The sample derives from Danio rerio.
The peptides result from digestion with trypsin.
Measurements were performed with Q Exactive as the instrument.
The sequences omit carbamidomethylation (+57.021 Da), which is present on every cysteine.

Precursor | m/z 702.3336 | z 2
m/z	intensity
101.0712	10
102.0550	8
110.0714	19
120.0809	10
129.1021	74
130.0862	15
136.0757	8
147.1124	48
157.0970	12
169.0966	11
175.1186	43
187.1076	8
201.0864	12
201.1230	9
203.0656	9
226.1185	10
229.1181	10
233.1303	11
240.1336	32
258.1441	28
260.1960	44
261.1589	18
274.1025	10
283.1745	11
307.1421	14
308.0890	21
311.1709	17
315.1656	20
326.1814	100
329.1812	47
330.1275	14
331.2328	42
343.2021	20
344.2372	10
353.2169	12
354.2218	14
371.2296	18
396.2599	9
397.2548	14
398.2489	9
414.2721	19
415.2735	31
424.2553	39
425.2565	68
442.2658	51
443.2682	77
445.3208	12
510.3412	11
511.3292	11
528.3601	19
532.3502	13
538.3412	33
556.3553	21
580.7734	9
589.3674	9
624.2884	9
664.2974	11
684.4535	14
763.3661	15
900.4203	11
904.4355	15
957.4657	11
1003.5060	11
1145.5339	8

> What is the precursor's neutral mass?
Using (m/z − 1.00728) × 2, the mass is 1402.653 Da.

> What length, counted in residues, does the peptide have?
The peptide is 12 residues long.

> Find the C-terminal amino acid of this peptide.
Lysine, symbol K.

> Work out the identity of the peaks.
{"y1": 147.1124, "y2": 307.1421, "y5": 664.2974, "y6": 763.3661, "y7": 900.4203, "y9 2+": 580.7734, "y10 2+": 624.2884, "b2": 157.0970, "y1-NH3": 130.0862, "b3-H2O": 226.1185, "a2": 129.1021, "immonium E": 102.0550, "immonium H": 110.0714, "immonium Y": 136.0757}

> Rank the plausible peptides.
GVSPYHVVEECK
Match confidence: very strong
Lower-ranked matches: -

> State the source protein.
Aspartyl aminopeptidase (dnpep, F1QRP8), residues 27 to 38.

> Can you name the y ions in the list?
y1, y2, y5, y6, y7, y9 and y10.

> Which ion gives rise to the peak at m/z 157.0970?
m/z 157.0970 is assigned as b2, that is, the first 2 residues (GV), charge 1+.

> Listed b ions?
b2.